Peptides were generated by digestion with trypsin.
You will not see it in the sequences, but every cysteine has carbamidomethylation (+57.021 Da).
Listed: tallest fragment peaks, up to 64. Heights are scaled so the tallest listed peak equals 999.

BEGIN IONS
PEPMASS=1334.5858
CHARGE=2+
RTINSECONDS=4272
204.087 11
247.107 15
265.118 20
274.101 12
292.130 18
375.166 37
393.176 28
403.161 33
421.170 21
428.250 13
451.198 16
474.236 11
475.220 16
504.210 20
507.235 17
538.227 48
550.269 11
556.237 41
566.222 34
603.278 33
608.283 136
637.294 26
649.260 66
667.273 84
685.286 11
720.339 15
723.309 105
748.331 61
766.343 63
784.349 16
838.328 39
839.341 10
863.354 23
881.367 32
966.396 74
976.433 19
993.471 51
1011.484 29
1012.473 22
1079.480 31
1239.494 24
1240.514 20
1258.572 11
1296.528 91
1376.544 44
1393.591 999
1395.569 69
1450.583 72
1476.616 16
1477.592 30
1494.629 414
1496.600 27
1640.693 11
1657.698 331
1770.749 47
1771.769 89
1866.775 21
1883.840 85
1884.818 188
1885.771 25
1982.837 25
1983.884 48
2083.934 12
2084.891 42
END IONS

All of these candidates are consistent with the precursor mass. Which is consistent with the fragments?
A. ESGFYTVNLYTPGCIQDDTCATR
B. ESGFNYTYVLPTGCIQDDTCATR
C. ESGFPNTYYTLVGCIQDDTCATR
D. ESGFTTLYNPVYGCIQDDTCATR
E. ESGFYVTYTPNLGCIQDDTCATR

Selected: A, ESGFYTVNLYTPGCIQDDTCATR.

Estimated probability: 99%
Interpreted peaks: 247.107 -> int(YT-H2O), 265.118 -> int(YT), 274.101 -> b3, 292.130 -> int(SGF), 393.176 -> a4, 403.161 -> b4-H2O, 421.170 -> b4, 428.250 -> int(TVNL), 507.235 -> y4, 566.222 -> b5-H2O, 608.283 -> y5, 667.273 -> b6-H2O, 685.286 -> b6, 723.309 -> y6, 766.343 -> b7-H2O, 784.349 -> b7, 838.328 -> y7, 881.367 -> b8-NH3, 966.396 -> y8, 993.471 -> b9-H2O, 1011.484 -> b9, 1079.480 -> y9, 1239.494 -> y10, 1258.572 -> b11-NH3, 1296.528 -> y11, 1376.544 -> y12-NH3, 1393.591 -> y12, 1476.616 -> y13-H2O, 1477.592 -> y13-NH3, 1494.629 -> y13, 1640.693 -> y14-NH3, 1657.698 -> y14, 1770.749 -> y15, 1866.775 -> y16-H2O, 1884.818 -> y16, 1983.884 -> y17